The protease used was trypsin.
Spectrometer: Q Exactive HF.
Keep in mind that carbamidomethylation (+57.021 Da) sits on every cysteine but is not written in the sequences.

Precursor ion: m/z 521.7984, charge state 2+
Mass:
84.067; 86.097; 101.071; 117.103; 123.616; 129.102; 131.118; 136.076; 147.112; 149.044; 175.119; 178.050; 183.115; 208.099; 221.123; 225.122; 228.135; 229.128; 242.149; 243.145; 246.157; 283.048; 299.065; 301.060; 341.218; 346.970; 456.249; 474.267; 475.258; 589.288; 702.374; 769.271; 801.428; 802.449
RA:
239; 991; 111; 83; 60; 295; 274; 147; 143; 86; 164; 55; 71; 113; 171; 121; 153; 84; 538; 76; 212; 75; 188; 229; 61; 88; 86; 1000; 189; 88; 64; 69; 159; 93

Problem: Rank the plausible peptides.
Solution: LQVLDPTTR
Confidence: 99%

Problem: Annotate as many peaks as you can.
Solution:
175.119	y1
474.267	y4
589.288	y5
702.374	y6
242.149	b2
341.218	b3
456.249	y4-H2O
225.122	b2-NH3
228.135	internal-QV
86.097	imm(L/I)
101.071	imm(Q)

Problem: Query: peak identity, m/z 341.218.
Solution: m/z 341.218 represents b3, namely the first 3 residues (LQV), charge 1+.

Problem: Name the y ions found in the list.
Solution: y1, y4, y5 and y6.

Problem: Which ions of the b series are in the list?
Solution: b2 and b3.